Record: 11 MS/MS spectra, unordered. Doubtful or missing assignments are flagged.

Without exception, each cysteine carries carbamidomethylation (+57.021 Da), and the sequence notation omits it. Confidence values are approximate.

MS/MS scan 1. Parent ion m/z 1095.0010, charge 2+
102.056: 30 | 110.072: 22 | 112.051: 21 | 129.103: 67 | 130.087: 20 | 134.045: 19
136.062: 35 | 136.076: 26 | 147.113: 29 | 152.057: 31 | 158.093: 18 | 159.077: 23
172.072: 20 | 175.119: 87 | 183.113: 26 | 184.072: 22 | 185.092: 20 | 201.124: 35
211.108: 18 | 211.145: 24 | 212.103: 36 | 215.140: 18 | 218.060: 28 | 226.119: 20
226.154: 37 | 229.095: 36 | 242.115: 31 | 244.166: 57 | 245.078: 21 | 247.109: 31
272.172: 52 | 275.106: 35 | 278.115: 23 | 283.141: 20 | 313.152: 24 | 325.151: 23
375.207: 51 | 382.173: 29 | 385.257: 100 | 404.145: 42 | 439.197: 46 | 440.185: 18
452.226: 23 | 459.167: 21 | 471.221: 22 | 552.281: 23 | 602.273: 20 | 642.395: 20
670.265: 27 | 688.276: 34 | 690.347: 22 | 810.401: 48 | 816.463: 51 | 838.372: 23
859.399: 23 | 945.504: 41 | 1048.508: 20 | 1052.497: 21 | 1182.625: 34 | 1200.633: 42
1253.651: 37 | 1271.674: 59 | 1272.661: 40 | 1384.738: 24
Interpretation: GCGTTGTAIASS(+79.97)VESSSGLPIR with an M+1 precursor
How sure: 50%
Other candidates: GCGTTGTAIAS(+79.97)SVESSSGLPIR with an M+1 precursor (40%)
Protein match: Uncharacterized protein (NCU08632, Q7SFI9)
Observed mass: 2187.987 Da (M+1 peak)
Identified fragments for the first candidate: 102.056 is E immonium, 158.093 is y1-17, 175.119 is y1, 218.060 is b2, 385.257 is y3, 459.167 is b5-18, 642.395 is y6, 688.276 is b8-18, 816.463 is y8, 945.504 is y9, 1200.633 is y12-98, 1271.674 is y13-98, 1384.738 is y14-98

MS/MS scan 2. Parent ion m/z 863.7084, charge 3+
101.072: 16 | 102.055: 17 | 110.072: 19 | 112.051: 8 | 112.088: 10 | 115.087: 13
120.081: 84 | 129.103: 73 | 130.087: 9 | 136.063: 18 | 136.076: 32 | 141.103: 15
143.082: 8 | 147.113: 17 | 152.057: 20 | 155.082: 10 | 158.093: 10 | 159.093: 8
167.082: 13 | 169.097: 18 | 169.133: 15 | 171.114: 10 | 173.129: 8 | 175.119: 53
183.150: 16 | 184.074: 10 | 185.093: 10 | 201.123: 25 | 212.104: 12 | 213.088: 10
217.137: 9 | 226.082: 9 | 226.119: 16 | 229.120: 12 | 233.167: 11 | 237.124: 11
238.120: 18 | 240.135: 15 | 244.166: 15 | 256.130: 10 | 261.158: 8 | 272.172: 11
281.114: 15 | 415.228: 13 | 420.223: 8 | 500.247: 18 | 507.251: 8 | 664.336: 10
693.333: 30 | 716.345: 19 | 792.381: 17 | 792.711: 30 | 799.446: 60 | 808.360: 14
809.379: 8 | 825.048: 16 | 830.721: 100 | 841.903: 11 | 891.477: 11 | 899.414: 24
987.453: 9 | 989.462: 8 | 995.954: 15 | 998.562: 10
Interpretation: DLDRPPS(+79.97)RGSINYNDDWSSSAR with an M+1 precursor
How sure: 45%
Other candidates: DLDRPPSRGS(+79.97)INYNDDWSSSAR with an M+1 precursor (45%)
Protein match: non-specific serine/threonine protein kinase (stk-57, V5IM78)
Observed mass: 2588.103 Da (M+1 peak)
Identified fragments for the first candidate: 112.088 is R-17 immonium, 136.076 is Y immonium, 158.093 is y1-17, 159.093 is W immonium, 175.119 is y1, 201.123 is a2, 229.120 is b2, 420.223 is y4, 500.247 is b4, 507.251 is y5, 693.333 is y6, 808.360 is y7, 830.721 is p-98(3+), 841.903 is b15-98(2+), 899.414 is b16-98(2+), 995.954 is y18-98(2+)

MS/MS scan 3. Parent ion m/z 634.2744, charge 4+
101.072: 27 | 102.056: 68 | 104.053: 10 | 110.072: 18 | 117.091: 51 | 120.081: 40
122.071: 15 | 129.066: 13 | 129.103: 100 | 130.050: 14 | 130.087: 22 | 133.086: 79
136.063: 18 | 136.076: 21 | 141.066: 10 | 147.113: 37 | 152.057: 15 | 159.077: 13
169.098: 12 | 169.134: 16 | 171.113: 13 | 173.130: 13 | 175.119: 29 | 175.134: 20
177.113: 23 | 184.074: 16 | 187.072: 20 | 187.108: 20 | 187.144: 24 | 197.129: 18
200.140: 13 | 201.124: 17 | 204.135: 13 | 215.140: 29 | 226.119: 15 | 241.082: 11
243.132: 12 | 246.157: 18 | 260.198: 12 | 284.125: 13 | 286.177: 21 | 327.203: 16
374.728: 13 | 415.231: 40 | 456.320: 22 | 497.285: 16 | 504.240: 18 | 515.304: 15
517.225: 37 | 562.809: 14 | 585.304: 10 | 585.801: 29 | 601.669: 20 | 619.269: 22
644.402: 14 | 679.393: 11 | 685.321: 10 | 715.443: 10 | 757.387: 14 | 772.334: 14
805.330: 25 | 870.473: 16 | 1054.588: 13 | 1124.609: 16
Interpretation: KPLLAHQNS(+79.97)DTEQGEGEDEEAR with an M+1 precursor
How sure: 20%
Other candidates: KPLLAHQN(+0.98)S(+79.97)DTEQGEGEDEEAR (15%); KPLLAHQNSDT(+79.97)EQGEGEDEEAR with an M+1 precursor (10%); KPLLAHQNS(+79.97)DTEQ(+0.98)GEGEDEEAR (5%); something else (50%)
Observed mass: 2533.068 Da (M+1 peak)
Identified fragments for the first candidate: 101.072 is Q immonium, 102.056 is E immonium, 110.072 is H immonium, 175.119 is y1, 246.157 is y2, 504.240 is y4, 619.269 is y5, 805.330 is y7

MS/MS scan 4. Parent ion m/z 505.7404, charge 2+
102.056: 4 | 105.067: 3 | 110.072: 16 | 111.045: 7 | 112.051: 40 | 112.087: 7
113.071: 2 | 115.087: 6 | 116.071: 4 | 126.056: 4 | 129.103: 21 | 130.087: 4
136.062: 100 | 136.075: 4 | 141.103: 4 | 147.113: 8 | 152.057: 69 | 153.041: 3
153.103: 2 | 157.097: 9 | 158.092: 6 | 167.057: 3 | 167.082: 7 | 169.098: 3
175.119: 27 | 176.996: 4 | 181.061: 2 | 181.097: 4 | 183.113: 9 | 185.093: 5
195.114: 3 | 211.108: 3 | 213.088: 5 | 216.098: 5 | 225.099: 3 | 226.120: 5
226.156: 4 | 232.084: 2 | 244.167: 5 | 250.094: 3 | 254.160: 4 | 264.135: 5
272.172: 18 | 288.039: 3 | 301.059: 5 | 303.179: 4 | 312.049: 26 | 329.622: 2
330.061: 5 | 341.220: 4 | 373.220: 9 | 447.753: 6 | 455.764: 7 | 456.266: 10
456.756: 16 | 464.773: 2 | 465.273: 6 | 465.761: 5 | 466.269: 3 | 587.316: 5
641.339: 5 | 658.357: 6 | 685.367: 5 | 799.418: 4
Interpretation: AS(+79.97)LAASQGPK with an M+1 precursor
How sure: 60%
Other candidates: something else (40%)
Observed mass: 1009.466 Da (M+1 peak)
Identified fragments: 129.103 is y1-18, 130.087 is y1-17, 147.113 is y1, 226.156 is y2-18, 244.167 is y2, 587.316 is y6, 658.357 is y7

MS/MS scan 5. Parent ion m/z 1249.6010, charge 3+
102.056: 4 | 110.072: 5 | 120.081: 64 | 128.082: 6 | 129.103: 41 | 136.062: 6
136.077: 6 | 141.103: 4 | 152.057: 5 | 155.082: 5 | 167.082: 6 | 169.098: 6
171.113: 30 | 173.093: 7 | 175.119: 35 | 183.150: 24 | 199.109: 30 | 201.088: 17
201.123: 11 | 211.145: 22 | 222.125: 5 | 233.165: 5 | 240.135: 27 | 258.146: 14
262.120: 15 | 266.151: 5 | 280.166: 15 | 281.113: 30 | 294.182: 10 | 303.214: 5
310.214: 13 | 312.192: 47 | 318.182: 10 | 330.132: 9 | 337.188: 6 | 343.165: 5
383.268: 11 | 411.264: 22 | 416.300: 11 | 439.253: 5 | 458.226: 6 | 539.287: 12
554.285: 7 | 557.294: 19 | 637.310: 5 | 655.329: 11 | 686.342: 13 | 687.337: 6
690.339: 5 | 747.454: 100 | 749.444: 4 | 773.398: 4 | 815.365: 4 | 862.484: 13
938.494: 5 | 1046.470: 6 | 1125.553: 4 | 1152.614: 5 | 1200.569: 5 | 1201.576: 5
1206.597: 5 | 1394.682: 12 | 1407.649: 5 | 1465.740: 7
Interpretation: TPIVEDYSAGNINDITS(+79.97)PLSLASTTQDDPAYLKR with an M+1 precursor
How sure: 50%
Other candidates: TPIVEDYS(+79.97)AGNINDITSPLSLASTTQDDPAYLKR with an M+1 precursor (20%); TPIVEDYSAGNINDIT(+79.97)SPLSLASTTQDDPAYLKR with an M+1 precursor (10%); TPIVEDY(+79.97)SAGNINDITSPLSLASTTQDDPAYLKR with an M+1 precursor (5%)
Protein match: Rho GTPase activator Rga (NCU07688, V5INV2)
Observed mass: 3745.781 Da (M+1 peak)
Identified fragments for the first candidate: 102.056 is E immonium, 136.077 is Y immonium, 141.103 is int PA-28, 169.098 is int PA, 171.113 is a2, 175.119 is y1, 183.150 is int PI-28, 199.109 is b2, 201.123 is int LS, 211.145 is int PI, 294.182 is b3-18, 303.214 is y2, 310.214 is int PIV, 312.192 is b3, 383.268 is a4, 411.264 is b4, 416.300 is y3, 439.253 is int PIVE, 554.285 is int PIVED, 637.310 is b6-18, 655.329 is b6, 747.454 is y6, 862.484 is y7, 938.494 is y17(2+), 1206.597 is y10, 1394.682 is y12, 1465.740 is y13

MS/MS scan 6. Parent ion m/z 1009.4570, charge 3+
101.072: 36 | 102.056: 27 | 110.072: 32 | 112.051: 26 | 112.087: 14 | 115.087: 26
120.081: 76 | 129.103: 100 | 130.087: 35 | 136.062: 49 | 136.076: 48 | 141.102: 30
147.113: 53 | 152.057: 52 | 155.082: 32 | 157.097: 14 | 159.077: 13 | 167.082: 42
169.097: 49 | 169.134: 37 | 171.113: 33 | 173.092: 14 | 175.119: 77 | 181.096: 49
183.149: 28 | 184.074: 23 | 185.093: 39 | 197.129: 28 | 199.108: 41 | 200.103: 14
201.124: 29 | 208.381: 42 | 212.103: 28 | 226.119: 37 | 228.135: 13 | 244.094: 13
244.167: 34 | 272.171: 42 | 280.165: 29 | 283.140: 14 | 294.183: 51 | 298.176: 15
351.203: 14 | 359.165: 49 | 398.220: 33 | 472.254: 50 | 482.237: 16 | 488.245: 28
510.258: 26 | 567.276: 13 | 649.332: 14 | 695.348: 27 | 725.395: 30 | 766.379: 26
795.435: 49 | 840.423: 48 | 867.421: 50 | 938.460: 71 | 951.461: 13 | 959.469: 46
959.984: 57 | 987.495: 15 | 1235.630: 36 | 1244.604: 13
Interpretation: SDRIPGVDFSTS(+79.97)PVAT(+79.97)PTVATGAQTDFK with an M+1 precursor
How sure: 55%
Other candidates: SDRIPGVDFS(+79.97)TSPVAT(+79.97)PTVATGAQTDFK with an M+1 precursor (20%); SDRIPGVDFST(+79.97)SPVAT(+79.97)PTVATGAQTDFK with an M+1 precursor (15%); SDRIPGVDFS(+79.97)TS(+79.97)PVATPTVATGAQTDFK with an M+1 precursor (5%)
Protein match: AMP-activated protein kinase glycogen-binding domain-containing protein (NCU03870, V5IM39)
Observed mass: 3025.349 Da (M+1 peak)
Identified fragments for the first candidate: 101.072 is Q immonium, 112.087 is R-17 immonium, 120.081 is F immonium, 129.103 is y1-18, 130.087 is y1-17, 147.113 is y1, 280.165 is int PTV-18, 294.183 is y2, 298.176 is int PTV, 359.165 is b3, 472.254 is b4, 510.258 is y4, 695.348 is y14-98(2+), 725.395 is b7, 766.379 is y7, 840.423 is b8, 867.421 is y8, 938.460 is y9, 987.495 is b9, 1235.630 is y12, 1244.604 is b12-98

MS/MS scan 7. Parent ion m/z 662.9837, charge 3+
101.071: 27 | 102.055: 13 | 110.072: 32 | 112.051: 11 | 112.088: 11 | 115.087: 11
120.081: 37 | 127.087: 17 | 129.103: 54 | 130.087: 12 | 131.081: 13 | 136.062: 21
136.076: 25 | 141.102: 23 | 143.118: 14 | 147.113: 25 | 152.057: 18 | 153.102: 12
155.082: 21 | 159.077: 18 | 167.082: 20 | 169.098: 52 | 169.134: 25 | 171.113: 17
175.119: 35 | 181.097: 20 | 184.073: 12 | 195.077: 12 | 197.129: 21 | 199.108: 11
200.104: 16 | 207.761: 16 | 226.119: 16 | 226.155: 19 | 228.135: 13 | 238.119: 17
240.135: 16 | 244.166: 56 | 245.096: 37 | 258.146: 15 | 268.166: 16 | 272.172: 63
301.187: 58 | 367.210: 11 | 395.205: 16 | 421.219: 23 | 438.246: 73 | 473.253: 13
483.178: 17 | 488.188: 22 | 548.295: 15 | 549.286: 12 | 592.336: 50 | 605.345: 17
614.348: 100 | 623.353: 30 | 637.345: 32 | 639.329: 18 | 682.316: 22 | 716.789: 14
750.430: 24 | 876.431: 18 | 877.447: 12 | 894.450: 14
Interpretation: AVSHPFPASPM(+15.99)IAQPS(+79.97)PR with an M+1 precursor
How sure: 98%
Other candidates: none
Protein match: RTA1-domain-containing protein (NCU03863, Q7RW71)
Observed mass: 1985.929 Da (M+1 peak)
Identified fragments: 101.071 is Q immonium, 110.072 is H immonium, 112.088 is R-17 immonium, 120.081 is F immonium, 143.118 is a2, 153.102 is b2-18, 171.113 is b2, 175.119 is y1, 240.135 is b3-18, 258.146 is b3, 272.172 is y2, 367.210 is a4, 395.205 is b4, 421.219 is int VSHP, 438.246 is y4-98, 637.345 is y6-98, 639.329 is b6, 750.430 is y7-98, 876.431 is b9-18, 894.450 is b9

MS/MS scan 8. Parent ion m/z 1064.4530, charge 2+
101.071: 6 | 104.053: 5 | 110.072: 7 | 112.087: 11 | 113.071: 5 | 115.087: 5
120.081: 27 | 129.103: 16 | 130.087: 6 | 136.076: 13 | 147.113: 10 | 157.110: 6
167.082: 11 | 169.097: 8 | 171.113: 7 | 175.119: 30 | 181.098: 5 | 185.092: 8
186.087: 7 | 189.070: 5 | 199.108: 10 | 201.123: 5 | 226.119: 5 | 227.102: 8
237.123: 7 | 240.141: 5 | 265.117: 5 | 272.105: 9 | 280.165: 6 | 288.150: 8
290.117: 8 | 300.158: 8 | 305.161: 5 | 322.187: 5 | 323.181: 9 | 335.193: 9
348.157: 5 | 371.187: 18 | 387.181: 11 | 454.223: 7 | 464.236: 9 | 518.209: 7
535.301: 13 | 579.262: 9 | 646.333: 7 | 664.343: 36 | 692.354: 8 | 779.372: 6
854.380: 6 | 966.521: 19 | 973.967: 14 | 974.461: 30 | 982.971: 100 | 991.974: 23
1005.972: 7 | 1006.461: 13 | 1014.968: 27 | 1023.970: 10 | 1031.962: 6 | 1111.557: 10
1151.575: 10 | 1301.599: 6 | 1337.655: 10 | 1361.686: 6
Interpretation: RMT(+79.97)M(+15.99)SSPEGFKDENVFR with an M+1 precursor
How sure: 75%
Other candidates: RM(+15.99)TMSS(+79.97)PEGFKDENVFR with an M+1 precursor (10%); RM(+15.99)T(+79.97)MSSPEGFKDENVFR with an M+1 precursor (10%)
Protein match: glucokinase (NCU00575, Q7SF75)
Observed mass: 2126.891 Da (M+1 peak)
Identified fragments for the first candidate: 104.053 is M immonium, 112.087 is R-17 immonium, 120.081 is F immonium, 157.110 is y1-18, 175.119 is y1, 288.150 is b2, 305.161 is y2-17, 322.187 is y2, 371.187 is b3-98, 535.301 is y4, 646.333 is y5-18, 664.343 is y5, 779.372 is y6, 854.380 is b15-98(2+), 1014.968 is p-98(2+), 1031.962 is p-64(2+), 1111.557 is y9, 1337.655 is y11

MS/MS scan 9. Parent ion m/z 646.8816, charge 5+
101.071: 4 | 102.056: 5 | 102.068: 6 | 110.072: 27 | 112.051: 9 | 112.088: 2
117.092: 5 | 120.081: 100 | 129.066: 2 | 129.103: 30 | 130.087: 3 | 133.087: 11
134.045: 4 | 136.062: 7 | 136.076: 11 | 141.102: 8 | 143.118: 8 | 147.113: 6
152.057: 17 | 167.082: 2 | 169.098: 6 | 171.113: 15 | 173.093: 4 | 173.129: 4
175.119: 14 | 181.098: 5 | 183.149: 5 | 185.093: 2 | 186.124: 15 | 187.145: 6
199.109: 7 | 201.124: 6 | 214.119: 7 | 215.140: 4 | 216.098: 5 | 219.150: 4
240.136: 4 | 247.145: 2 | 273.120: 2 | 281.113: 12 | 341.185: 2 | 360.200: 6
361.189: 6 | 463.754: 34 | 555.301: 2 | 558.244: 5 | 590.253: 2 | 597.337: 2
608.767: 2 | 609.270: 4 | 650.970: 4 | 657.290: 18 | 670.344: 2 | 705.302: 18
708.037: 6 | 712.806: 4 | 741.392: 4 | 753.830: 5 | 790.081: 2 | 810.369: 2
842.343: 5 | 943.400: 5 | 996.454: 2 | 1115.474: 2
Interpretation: APSHWDSAVHHDS(+79.97)PLPTPTTATHDDDANR with an M+2 precursor
How sure: 65%
Other candidates: APS(+79.97)HWDSAVHHDSPLPTPTTATHDDDANR with an M+2 precursor (10%); APSHWDS(+79.97)AVHHDSPLPTPTTATHDDDANR with an M+2 precursor (10%)
Protein match: GTPase FZO1 (uvs-5, Q7RXS3)
Observed mass: 3229.372 Da (M+2 peak)
Identified fragments for the first candidate: 110.072 is H immonium, 112.088 is R-17 immonium, 141.102 is a2, 169.098 is b2, 175.119 is y1, 360.200 is y3, 558.244 is y10(2+), 590.253 is y5, 608.767 is y11(2+), 609.270 is y11(2+) 13C, 657.290 is y12(2+), 705.302 is b19(3+), 753.830 is b14-98(2+), 810.369 is b15-98(2+), 842.343 is y7, 943.400 is y8, 1115.474 is y10

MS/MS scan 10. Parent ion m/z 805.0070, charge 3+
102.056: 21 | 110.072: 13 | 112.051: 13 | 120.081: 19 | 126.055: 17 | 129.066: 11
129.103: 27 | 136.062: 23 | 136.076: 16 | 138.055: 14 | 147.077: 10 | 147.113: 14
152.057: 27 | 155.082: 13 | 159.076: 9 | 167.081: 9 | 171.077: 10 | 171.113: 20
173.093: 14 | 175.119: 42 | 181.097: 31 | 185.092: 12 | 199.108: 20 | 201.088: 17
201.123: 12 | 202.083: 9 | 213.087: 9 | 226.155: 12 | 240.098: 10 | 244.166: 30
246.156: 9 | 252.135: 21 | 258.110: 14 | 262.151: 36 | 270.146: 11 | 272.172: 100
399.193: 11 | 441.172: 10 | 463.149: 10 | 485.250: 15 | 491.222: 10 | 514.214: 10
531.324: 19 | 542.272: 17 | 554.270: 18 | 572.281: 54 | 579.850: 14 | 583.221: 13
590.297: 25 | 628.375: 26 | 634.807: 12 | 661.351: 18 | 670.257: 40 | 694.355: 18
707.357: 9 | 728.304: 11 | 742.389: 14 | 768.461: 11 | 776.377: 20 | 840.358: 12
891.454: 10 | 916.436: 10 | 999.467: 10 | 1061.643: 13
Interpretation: SSTGGSFYDPTAEASNGISGSS(+79.97)PR with an M+1 precursor
How sure: 55%
Other candidates: something else (45%)
Observed mass: 2411.999 Da (M+1 peak)
Identified fragments: 102.056 is E immonium, 120.081 is F immonium, 136.076 is Y immonium, 147.077 is a2, 175.119 is y1, 202.083 is int GGS, 252.135 is int PTA-18, 258.110 is b3-18, 270.146 is int PTA, 272.172 is y2, 485.250 is y5-98, 572.281 is y6-98, 583.221 is y5, 670.257 is y6, 742.389 is y8-98, 840.358 is y8

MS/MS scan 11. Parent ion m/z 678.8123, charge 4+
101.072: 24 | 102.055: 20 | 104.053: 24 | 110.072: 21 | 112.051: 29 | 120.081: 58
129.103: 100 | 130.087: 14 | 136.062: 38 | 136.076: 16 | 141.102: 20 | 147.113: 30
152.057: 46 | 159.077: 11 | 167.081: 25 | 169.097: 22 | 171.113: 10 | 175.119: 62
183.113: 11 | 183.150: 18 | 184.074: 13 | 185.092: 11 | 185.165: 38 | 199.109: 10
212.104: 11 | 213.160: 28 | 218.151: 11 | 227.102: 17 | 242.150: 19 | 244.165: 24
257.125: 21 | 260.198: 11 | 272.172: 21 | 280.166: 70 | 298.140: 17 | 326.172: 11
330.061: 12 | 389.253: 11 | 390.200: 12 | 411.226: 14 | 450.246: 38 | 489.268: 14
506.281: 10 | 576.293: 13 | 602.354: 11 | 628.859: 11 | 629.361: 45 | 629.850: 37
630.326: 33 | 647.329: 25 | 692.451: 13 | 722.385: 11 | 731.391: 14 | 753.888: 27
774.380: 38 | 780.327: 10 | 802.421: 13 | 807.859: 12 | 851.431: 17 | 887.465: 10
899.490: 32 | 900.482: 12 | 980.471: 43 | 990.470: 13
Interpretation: GEKGDSS(+79.97)AGSRPDSATEVPAELVNEK with an M+2 precursor
How sure: 30%
Other candidates: GEKGDS(+79.97)SAGSRPDSATEVPAELVNEK with an M+2 precursor (30%); GEKGDSSAGS(+79.97)RPDSATEVPAELVNEK with an M+2 precursor (10%); GEKGDSSAGSRPDS(+79.97)ATEVPAELVNEK with an M+2 precursor (10%); something else (20%)
Protein match: Purine transporter (NCU01882, V5IRE8)
Observed mass: 2711.220 Da (M+2 peak)
Identified fragments for the first candidate: 102.055 is E immonium, 129.103 is y1-18, 130.087 is y1-17, 147.113 is y1, 159.077 is a2, 298.140 is b3-17, 390.200 is y3, 450.246 is y8(2+), 489.268 is y4, 602.354 is y5, 731.391 is y6, 802.421 is y7, 807.859 is b17-98(2+), 899.490 is y8

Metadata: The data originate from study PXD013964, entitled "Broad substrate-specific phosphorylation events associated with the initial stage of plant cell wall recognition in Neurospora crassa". Sample origin: Neurospora crassa. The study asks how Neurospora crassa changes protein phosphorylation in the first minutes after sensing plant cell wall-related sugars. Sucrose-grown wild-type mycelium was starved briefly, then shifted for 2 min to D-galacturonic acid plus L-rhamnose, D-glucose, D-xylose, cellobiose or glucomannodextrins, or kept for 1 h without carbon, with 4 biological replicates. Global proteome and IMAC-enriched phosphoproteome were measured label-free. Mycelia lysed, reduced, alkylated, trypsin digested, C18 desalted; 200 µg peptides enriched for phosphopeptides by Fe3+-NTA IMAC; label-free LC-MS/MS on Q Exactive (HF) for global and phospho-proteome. The proteins underwent trypsin digestion.